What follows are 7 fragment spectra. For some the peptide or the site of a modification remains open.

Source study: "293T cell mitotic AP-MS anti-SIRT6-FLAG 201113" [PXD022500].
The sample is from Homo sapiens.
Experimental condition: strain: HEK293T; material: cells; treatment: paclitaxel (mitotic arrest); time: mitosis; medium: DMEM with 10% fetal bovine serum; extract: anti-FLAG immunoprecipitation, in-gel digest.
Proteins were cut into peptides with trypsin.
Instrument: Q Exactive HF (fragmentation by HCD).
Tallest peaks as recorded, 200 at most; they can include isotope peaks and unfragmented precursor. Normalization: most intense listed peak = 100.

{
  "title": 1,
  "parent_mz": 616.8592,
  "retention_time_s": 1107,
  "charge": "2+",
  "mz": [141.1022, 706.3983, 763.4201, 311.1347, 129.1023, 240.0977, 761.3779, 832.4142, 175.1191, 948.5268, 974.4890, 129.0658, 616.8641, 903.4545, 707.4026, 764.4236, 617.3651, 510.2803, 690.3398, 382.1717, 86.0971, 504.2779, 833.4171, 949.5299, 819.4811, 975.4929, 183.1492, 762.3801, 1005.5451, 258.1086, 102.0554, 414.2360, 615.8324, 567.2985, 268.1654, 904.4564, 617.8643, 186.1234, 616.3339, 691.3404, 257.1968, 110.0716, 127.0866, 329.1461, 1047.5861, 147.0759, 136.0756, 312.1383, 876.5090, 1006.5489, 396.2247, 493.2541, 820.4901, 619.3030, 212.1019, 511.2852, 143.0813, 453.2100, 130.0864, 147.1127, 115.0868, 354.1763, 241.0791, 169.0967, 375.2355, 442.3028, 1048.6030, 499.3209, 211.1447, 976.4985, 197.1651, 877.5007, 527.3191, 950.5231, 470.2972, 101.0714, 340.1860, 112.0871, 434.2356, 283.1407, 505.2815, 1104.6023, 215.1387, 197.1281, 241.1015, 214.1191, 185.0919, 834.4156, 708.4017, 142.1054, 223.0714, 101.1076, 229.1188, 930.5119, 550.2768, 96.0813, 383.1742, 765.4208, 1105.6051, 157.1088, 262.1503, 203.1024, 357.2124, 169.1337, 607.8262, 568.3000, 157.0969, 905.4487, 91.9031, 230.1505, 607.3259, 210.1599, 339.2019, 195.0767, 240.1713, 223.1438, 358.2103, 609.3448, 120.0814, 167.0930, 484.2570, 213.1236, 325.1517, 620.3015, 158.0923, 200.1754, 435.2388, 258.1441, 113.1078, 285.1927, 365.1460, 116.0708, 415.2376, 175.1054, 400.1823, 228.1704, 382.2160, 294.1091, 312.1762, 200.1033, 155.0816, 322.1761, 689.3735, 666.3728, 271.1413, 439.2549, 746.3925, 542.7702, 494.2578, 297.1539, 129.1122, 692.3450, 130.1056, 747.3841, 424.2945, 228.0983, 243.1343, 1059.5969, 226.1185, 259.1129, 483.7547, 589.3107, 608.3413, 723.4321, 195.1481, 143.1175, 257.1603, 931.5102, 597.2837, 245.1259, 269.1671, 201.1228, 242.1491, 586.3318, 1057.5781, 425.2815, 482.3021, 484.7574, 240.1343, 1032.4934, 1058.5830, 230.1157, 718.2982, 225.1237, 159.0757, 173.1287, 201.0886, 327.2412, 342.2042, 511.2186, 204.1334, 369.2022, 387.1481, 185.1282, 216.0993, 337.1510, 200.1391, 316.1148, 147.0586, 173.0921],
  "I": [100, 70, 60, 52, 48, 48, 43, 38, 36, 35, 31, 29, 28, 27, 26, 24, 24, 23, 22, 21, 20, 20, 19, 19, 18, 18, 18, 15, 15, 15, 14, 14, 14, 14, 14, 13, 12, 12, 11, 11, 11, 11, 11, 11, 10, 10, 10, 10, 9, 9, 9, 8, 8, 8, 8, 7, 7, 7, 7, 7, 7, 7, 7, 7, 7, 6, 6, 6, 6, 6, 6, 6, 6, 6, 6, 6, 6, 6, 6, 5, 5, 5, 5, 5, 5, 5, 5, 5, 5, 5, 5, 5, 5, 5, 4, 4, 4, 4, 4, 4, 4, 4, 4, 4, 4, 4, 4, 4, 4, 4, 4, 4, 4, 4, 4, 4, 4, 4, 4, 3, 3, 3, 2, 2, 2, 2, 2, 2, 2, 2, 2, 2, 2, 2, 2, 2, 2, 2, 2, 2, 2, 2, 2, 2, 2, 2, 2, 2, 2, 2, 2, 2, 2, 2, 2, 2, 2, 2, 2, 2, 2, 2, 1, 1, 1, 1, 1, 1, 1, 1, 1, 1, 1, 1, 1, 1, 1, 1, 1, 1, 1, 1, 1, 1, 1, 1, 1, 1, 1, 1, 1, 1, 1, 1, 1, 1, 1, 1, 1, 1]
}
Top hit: K(cam)VELPVPTHR [60%]; or (cam)-KVELPVPTHR [10%]
Localization is not certain.
Precursor neutral mass: 1231.704 Da
Peak assignments (top candidate): 175.1191 y1+ +R, 312.1762 y2+ +H, 510.2803 y4+ +PT, 609.3448 y5+ +V, 706.3983 y6+ +P, 819.4811 y7+ +L, 948.5268 y8+ +E, 1047.5861 y9+ +V, 285.1927 b2+ +K(cam)V, 414.2360 b3+ +E, 527.3191 b4+ +L, 723.4321 b6+ +PV, 157.1088 y1-H2O+, 158.0923 y1-NH3+, 493.2541 y4-NH3+, 689.3735 y6-NH3+, 930.5119 y8-H2O+, 268.1654 b2-NH3+, 396.2247 b3-H2O+, 257.1968 a2+, 499.3209 a4+, 608.3413 precursor-NH3++, 616.8641 precursor++, 322.1761 int(ELP-H2O), 340.1860 int(ELP), 342.2042 int(VEL), 435.2388 int(VPTH), 439.2549 int(VELP), 86.0971 immonium L/I, 102.0554 immonium E, 110.0716 immonium H, 112.0871 immonium R-NH3, 129.1122 immonium R, 269.1671 b2-NH3+ iso1, 415.2376 b3+ iso1, 494.2578 y4-NH3+ iso1, 511.2852 y4+ iso1, 617.3651 precursor++ iso1, 617.8643 precursor++ iso2, 707.4026 y6+ iso1, 708.4017 y6+ iso2, 820.4901 y7+ iso1, 931.5102 y8-H2O+ iso1, 949.5299 y8+ iso1

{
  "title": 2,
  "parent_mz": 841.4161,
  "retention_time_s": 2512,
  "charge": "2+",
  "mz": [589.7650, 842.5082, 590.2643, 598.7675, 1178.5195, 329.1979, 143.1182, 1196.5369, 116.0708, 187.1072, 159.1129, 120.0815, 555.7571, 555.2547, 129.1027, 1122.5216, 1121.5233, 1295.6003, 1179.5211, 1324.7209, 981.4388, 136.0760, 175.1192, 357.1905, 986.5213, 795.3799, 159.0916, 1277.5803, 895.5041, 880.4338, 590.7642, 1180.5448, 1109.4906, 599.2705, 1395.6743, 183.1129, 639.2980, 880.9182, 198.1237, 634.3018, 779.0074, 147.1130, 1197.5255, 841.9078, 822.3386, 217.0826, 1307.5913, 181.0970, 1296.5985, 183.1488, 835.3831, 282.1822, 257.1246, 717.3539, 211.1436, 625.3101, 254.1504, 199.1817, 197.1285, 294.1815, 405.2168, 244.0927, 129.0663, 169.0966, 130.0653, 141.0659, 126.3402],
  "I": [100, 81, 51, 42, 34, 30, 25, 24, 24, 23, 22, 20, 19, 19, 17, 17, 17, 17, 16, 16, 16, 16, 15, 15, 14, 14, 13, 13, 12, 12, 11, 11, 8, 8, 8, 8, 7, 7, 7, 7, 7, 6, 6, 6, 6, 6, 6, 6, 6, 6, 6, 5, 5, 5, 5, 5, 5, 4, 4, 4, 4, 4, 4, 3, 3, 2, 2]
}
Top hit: (cam)-LWSVDHGEQSVVTAP [75%]
Precursor neutral mass: 1680.818 Da
Peak assignments: 116.0708 y1+ +P, 187.1072 y2+ +A, 357.1905 b2+ +(cam)-LW, 795.3799 b6+, 981.4388 b8+ +GE, 1109.4906 b9+ +Q, 555.2547 b9++, 1196.5369 b10+ +S, 598.7675 b10++, 1295.6003 b11+ +V, 169.0966 y2-H2O+, 1121.5233 y11-H2O+, 1122.5216 y11-NH3+, 1178.5195 b10-H2O+, 589.7650 b10-H2O++, 1277.5803 b11-H2O+, 639.2980 b11-H2O++, 143.1182 a1+, 329.1979 a2+, 159.0916 immonium W, 555.7571 b9++ iso1, 590.2643 b10-H2O++ iso1, 590.7642 b10-H2O++ iso2, 599.2705 b10++ iso1, 1179.5211 b10-H2O+ iso1, 1296.5985 b11+ iso1

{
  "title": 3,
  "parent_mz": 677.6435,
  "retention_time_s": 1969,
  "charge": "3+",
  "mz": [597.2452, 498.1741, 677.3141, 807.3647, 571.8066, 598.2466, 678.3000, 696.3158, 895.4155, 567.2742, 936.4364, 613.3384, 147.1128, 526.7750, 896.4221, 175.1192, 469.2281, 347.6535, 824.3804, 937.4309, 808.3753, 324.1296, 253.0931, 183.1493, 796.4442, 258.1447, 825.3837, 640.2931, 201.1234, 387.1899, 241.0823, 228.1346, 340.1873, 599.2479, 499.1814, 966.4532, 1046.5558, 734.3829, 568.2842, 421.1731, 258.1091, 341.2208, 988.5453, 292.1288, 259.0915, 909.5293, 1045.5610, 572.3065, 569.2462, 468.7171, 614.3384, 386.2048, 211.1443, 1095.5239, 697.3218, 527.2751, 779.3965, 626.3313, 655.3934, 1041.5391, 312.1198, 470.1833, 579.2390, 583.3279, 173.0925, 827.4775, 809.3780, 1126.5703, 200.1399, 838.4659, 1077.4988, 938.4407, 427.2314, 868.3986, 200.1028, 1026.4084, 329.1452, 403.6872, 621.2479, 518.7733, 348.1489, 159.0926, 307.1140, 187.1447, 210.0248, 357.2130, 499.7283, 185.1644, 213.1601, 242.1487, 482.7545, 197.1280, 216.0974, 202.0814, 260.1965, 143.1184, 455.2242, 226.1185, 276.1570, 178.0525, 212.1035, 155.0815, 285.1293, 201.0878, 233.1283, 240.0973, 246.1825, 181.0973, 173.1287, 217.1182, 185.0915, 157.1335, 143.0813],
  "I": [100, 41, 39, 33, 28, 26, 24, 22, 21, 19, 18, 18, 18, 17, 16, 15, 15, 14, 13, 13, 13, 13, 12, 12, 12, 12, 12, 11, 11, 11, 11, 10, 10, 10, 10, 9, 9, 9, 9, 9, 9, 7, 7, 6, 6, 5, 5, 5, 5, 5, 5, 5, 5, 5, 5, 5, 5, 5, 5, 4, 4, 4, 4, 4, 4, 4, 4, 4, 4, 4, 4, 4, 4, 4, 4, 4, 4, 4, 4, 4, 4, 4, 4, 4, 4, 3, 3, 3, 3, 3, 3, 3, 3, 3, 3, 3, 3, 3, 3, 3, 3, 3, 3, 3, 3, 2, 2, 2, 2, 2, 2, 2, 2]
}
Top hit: unassigned
Precursor neutral mass: 2029.909 Da

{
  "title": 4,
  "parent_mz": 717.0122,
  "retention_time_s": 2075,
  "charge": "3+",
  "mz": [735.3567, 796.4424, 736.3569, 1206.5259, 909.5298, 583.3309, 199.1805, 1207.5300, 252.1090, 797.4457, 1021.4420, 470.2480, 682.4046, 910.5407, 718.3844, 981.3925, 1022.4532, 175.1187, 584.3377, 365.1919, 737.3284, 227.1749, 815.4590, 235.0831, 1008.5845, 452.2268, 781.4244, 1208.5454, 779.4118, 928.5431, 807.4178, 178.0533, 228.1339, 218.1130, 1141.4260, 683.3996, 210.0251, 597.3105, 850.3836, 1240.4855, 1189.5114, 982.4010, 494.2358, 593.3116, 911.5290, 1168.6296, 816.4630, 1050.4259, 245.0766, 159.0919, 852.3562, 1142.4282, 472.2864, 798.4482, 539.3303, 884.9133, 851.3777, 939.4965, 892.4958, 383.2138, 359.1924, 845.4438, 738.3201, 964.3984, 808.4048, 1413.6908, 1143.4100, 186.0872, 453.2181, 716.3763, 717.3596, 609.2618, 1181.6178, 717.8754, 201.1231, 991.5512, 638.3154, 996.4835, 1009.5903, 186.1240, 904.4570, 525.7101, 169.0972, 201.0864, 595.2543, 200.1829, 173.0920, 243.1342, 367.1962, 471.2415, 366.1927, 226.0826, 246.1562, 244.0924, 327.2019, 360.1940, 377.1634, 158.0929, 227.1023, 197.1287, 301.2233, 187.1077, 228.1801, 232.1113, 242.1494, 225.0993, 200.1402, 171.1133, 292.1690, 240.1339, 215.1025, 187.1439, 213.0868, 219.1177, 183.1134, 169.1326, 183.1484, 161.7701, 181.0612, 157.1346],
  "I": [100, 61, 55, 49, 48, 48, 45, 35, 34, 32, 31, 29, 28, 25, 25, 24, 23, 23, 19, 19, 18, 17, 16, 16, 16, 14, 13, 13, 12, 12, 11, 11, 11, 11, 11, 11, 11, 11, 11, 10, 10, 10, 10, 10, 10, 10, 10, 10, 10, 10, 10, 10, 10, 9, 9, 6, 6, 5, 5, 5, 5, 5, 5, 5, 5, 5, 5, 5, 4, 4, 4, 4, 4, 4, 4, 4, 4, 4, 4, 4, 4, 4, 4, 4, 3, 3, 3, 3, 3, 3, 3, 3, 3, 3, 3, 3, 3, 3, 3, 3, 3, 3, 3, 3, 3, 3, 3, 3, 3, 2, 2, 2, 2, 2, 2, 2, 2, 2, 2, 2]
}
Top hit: NHIEN(deam)QDEC(cam)VLNVISHAR [98%]
Mods: deamidation on N5 and carbamidomethylation on C9 | Precursor neutral mass: 2148.015 Da | Order taken from the database: N1-H2
Peak assignments: 175.1187 y1+ +R, 246.1562 y2+ +A, 383.2138 y3+ +H, 470.2480 y4+ +S, 583.3309 y5+ +I, 292.1690 y5++, 682.4046 y6+ +V, 796.4424 y7+ +N, 909.5298 y8+ +L, 1008.5845 y9+ +V, 1168.6296 y10+ +C(cam), 252.1090 b2+ +NH, 365.1919 b3+ +I, 494.2358 b4+ +E, 609.2618 b5+ +N(deam), 737.3284 b6+ +Q, 852.3562 b7+ +D, 981.3925 b8+ +E, 1141.4260 b9+ +C(cam), 1240.4855 b10+ +V, 158.0929 y1-NH3+, 453.2181 y4-NH3+, 779.4118 y7-NH3+, 892.4958 y8-NH3+, 235.0831 b2-NH3+, 183.1134 int(IS-H2O), 200.1402 int(LN-CO), 201.1231 int(IS), 225.0993 int(SH), 228.1339 int(LN), 243.1342 int(IE), 244.0924 int(N(deam)Q), 245.0766 int(EN(deam)), 327.2019 int(VLN), 366.1927 b3+ iso1, 584.3377 y5+ iso1, 797.4457 y7+ iso1, 798.4482 y7+ iso2, 910.5407 y8+ iso1, 982.4010 b8+ iso1, 1009.5903 y9+ iso1, 1142.4282 b9+ iso1

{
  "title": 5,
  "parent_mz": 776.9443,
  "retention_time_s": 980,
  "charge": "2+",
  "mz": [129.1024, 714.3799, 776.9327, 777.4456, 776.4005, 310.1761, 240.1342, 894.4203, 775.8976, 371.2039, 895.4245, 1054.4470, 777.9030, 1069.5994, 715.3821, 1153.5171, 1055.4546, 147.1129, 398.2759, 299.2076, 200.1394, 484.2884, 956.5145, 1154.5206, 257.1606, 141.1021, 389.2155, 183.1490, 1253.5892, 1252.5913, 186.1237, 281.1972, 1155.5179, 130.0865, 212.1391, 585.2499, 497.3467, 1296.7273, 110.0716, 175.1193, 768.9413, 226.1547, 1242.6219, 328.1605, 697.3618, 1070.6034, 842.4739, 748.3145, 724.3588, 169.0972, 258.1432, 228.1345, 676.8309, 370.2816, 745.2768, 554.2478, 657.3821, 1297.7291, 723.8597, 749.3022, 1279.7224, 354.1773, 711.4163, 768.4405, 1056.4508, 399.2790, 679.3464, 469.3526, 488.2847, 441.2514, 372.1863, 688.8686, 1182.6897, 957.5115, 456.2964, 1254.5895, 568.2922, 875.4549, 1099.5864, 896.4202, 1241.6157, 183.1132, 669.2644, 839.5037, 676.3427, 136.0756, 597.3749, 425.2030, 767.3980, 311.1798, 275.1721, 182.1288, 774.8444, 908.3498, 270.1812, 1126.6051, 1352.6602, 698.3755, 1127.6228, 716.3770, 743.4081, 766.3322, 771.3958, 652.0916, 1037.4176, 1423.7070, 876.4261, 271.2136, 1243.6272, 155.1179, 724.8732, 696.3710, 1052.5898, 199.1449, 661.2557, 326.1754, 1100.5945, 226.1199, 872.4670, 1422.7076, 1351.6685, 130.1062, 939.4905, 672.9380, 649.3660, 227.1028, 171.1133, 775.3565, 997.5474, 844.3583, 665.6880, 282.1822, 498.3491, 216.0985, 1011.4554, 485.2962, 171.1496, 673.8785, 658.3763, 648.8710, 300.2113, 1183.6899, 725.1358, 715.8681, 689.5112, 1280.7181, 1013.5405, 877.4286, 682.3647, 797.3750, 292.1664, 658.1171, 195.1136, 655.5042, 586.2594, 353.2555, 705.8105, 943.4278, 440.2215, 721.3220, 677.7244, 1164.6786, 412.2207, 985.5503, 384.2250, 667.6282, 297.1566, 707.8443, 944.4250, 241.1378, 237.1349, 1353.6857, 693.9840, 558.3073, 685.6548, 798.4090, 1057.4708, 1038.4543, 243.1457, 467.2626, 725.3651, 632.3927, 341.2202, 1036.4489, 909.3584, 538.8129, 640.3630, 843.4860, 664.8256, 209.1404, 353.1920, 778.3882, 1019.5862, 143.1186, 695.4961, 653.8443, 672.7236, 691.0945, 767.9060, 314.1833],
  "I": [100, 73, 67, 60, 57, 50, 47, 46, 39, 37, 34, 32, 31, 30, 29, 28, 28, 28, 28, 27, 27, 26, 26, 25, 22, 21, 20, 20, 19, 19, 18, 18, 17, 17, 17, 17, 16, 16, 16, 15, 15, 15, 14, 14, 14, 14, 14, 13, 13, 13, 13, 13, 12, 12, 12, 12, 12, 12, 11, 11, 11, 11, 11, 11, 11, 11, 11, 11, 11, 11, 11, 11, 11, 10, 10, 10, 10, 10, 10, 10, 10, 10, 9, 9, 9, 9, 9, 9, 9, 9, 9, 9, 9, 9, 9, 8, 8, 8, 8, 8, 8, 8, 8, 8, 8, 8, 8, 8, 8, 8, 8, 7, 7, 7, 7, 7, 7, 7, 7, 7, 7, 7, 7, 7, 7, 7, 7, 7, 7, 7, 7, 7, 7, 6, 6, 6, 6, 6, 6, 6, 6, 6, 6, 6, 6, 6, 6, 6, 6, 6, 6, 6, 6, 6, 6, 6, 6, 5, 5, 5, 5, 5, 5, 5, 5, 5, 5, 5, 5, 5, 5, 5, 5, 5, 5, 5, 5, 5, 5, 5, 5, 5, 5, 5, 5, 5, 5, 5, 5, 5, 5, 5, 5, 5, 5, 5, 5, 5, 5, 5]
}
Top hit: (cam)-AKNILNKPEVNQK [65%]; or AK(cam)NILNKPEVNQK [10%]
Localization is not certain.
Precursor neutral mass: 1551.874 Da
Peak assignments (top candidate): 147.1129 y1+ +K, 275.1721 y2+ +Q, 389.2155 y3+ +N, 488.2847 y4+ +V, 714.3799 y6+ +PE, 842.4739 y7+ +K, 956.5145 y8+ +N, 1069.5994 y9+ +L, 1182.6897 y10+ +I, 1296.7273 y11+ +N, 648.8710 y11++, 257.1606 b2+ +(cam)-AK, 371.2039 b3+ +N, 484.2884 b4+ +I, 597.3749 b5+ +L, 711.4163 b6+ +N, 839.5037 b7+ +K, 1164.6786 b10+ +PEV, 129.1024 y1-H2O+, 130.0865 y1-NH3+, 258.1432 y2-NH3+, 372.1863 y3-NH3+, 696.3710 y6-H2O+, 939.4905 y8-NH3+, 240.1342 b2-NH3+, 353.1920 b3-H2O+, 354.1773 b3-NH3+, 467.2626 b4-NH3+, 456.2964 a4+, 768.4405 precursor-NH3++, 341.2202 int(NIL), 130.1062 y1-H2O+ iso1, 241.1378 b2-NH3+ iso1, 485.2962 b4+ iso1, 715.3821 y6+ iso1, 768.9413 precursor-NH3++ iso1, 957.5115 y8+ iso1, 1070.6034 y9+ iso1, 1183.6899 y10+ iso1, 1297.7291 y11+ iso1

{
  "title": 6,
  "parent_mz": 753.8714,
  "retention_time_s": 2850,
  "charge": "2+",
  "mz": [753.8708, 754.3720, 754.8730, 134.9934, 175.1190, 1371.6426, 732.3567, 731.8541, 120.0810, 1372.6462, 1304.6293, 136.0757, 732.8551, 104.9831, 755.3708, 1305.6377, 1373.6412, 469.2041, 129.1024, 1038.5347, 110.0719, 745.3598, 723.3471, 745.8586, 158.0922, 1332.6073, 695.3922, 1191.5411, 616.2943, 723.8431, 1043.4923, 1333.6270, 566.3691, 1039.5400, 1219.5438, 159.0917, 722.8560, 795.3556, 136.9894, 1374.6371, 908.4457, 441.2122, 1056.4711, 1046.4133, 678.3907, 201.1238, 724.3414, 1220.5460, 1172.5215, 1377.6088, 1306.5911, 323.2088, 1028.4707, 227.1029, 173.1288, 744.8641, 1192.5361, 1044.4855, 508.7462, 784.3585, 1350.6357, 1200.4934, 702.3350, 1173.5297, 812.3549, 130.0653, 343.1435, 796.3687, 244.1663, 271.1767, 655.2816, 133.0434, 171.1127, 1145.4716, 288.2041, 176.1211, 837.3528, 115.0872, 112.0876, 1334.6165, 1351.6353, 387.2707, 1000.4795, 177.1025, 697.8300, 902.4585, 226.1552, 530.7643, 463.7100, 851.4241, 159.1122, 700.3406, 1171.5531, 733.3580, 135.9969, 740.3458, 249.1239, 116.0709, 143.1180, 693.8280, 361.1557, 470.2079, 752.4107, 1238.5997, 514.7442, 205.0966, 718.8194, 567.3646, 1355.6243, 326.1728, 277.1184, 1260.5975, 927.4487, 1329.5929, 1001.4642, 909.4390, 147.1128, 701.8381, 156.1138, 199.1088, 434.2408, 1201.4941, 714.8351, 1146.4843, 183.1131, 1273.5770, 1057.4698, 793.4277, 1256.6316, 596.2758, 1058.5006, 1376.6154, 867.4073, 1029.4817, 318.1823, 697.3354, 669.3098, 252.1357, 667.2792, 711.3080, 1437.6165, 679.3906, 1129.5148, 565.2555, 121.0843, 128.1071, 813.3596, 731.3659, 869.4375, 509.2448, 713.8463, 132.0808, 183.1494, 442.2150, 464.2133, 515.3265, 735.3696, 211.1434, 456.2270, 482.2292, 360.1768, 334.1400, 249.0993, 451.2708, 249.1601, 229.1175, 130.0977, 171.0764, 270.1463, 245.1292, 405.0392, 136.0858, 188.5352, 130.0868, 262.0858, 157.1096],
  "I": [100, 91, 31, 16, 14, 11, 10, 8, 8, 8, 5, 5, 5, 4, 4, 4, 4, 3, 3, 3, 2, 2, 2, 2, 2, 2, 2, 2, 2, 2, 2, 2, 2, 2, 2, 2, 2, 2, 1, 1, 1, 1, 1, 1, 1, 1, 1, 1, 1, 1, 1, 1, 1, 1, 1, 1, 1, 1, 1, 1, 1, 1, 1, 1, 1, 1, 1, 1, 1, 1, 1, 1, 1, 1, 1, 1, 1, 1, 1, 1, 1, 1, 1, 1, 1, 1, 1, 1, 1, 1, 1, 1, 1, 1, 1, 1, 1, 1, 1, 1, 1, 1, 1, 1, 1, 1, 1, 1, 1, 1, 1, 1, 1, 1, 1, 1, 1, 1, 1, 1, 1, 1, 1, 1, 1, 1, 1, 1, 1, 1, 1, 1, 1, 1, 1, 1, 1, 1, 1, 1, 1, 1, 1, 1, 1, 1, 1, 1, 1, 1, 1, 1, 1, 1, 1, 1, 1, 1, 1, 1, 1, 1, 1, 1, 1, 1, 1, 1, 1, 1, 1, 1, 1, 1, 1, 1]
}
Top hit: LGFEGGQTPFYIR plus a sodium ion in place of a proton (+21.982 Da), site not determined [90%]
Precursor neutral mass: 1505.728 Da
Peak assignments: 175.1190 y1+ +R, 288.2041 y2+ +I, 451.2708 y3+ +Y, 695.3922 y5+ +PF, 1038.5347 y9+, 697.3354 y12++ +GFE(na), 171.1127 b2+ +LG, 318.1823 b3+ +F, 469.2041 b4+ +E(na), 711.3080 b7+ +GGQ, 812.3549 b8+ +T, 1056.4711 b10+ +PF, 1219.5438 b11+ +Y, 1332.6073 b12+ +I, 157.1096 y1-H2O+, 158.0922 y1-NH3+, 271.1767 y2-NH3+, 434.2408 y3-NH3+, 1171.5531 y10-H2O+, 1172.5215 y10-NH3+, 1376.6154 y12-NH3+, 143.1180 a2+, 441.2122 a4+, 784.3585 a8+, 1191.5411 a11+, 1304.6293 a12+, 744.8641 precursor-H2O++, 745.3598 precursor-NH3++, 753.8708 precursor++, 112.0876 immonium R-NH3, 120.0810 immonium F, 136.0757 immonium Y, 121.0843 immonium F iso1, 176.1211 y1+ iso1, 442.2150 a4+ iso1, 470.2079 b4+ iso1, 745.8586 precursor-NH3++ iso1, 754.3720 precursor++ iso1, 754.8730 precursor++ iso2, 755.3708 precursor++ iso3, 813.3596 b8+ iso1, 1039.5400 y9+ iso1, 1057.4698 b10+ iso1, 1173.5297 y10-NH3+ iso1, 1192.5361 a11+ iso1, 1220.5460 b11+ iso1, 1305.6377 a12+ iso1

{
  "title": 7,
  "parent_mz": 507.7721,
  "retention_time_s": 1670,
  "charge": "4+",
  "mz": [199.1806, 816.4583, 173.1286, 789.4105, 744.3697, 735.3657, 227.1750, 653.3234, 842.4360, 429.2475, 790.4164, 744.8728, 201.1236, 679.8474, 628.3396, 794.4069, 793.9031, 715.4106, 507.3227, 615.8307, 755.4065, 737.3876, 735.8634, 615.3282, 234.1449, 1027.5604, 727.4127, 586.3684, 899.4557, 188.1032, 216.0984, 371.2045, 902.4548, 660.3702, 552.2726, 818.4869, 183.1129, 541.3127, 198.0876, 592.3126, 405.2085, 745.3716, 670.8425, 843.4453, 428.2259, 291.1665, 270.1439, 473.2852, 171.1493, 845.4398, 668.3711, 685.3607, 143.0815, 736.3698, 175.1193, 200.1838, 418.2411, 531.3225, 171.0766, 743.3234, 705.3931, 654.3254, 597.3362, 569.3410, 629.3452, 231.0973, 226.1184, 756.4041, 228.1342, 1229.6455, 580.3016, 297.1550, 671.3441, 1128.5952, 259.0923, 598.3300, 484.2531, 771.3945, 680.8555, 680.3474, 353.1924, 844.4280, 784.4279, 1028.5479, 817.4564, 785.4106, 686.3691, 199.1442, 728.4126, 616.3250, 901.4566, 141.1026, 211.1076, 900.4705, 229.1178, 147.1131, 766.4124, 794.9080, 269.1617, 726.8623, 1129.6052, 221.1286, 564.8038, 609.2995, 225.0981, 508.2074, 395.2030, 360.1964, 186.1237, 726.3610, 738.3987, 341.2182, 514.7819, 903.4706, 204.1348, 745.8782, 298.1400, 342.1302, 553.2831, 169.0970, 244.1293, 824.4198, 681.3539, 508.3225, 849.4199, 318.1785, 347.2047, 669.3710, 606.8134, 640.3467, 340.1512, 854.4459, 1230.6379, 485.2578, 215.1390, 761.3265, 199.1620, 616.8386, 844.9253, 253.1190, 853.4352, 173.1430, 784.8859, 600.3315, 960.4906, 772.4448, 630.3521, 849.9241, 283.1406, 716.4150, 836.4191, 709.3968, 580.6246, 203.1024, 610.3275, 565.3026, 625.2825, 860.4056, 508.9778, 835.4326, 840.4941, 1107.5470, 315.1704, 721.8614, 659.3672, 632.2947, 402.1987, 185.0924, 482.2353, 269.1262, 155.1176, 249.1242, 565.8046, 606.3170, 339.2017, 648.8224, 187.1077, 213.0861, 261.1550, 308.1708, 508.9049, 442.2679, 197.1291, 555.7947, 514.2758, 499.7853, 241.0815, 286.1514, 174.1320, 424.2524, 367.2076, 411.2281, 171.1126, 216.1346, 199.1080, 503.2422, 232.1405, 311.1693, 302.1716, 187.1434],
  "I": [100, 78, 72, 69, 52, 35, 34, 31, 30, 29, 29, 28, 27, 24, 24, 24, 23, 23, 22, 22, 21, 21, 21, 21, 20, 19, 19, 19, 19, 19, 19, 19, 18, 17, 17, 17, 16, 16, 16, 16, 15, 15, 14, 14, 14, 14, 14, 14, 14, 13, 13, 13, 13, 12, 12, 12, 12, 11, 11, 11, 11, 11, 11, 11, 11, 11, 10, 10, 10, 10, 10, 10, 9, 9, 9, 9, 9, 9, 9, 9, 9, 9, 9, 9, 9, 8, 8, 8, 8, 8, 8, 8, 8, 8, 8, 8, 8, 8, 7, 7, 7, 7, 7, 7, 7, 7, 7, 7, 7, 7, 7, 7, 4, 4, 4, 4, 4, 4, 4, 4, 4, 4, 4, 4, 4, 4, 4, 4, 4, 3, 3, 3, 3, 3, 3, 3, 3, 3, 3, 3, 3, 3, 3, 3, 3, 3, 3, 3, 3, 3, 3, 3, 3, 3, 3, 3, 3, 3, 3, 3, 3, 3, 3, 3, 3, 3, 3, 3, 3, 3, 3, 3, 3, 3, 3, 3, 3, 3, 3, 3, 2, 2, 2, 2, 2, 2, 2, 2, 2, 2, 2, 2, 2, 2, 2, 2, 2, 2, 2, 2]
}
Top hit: LLNTVEETTK(cam)DVSGLHSK [35%]; or LLNTVEETTKDVSGLH(cam)SK [25%]; or LLNTVEETTKD(cam)VSGLHSK [5%]
Localization is not certain.
Precursor neutral mass: 2027.059 Da
Peak assignments (top candidate): 147.1131 y1+ +K, 234.1449 y2+ +S, 371.2045 y3+ +H, 541.3127 y5+ +GL, 628.3396 y6+ +S, 727.4127 y7+ +V, 842.4360 y8+ +D, 1027.5604 y9+ +K(cam), 514.2758 y9++, 1128.5952 y10+ +T, 564.8038 y10++, 1229.6455 y11+ +T, 615.3282 y11++, 679.8474 y12++ +E, 793.9031 y14++ +VE, 844.4280 y15++ +T, 901.4566 y16++ +N, 227.1750 b2+ +LL, 341.2182 b3+ +N, 442.2679 b4+ +T, 900.4705 b8+, 216.1346 y2-H2O+, 353.1924 y3-H2O+, 610.3275 y6-H2O+, 709.3968 y7-H2O+, 824.4198 y8-H2O+, 555.7947 y10-H2O++, 606.3170 y11-H2O++, 606.8134 y11-NH3++, 670.8425 y12-H2O++, 835.4326 y15-H2O++, 424.2524 b4-H2O+, 199.1806 a2+, 226.1184 int(VSG-H2O), 244.1293 int(VSG), 308.1708 int(GLH), 395.2030 int(SGLH), 402.1987 int(TK(cam)D), 503.2422 int(TTK(cam)D), 200.1838 a2+ iso1, 565.3026 y10++ iso1, 565.8046 y10++ iso2, 615.8307 y11++ iso1, 629.3452 y6+ iso1, 630.3521 y6+ iso2, 671.3441 y12-H2O++ iso1, 680.3474 y12++ iso1, 728.4126 y7+ iso1, 794.4069 y14++ iso1, 794.9080 y14++ iso2, 843.4453 y8+ iso1, 844.9253 y15++ iso1, 1129.6052 y10+ iso1